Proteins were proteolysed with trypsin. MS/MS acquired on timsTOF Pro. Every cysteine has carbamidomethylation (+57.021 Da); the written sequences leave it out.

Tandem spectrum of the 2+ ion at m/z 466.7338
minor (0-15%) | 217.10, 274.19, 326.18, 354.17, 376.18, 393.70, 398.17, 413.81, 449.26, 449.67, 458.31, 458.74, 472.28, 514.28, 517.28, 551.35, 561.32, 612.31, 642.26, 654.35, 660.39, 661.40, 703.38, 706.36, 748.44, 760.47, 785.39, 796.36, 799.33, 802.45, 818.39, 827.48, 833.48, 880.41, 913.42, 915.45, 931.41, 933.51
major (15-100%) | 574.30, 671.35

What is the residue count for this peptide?
Length: 9 residues.

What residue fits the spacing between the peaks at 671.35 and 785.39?
The match is asparagine (N): gap 114.04, residue mass 114.04.

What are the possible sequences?
FNPGGADVR (confidence 0.99)

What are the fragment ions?
ion	m/z
y2 +VR	274.19
y5 +GAD	517.28
y6 +G	574.30
y7 +P	671.35
y8 +N	785.39
b7-NH3	642.26
internal PGGAD	398.17

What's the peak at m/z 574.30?
m/z 574.30 is due to y6, that is, the last 6 residues (GGADVR), charge 1+.

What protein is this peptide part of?
Phospholipid:diacylglycerol acyltransferase (L914_12623, W2MZ96), residues 600 to 608; it is shared, with other genes numbering 2.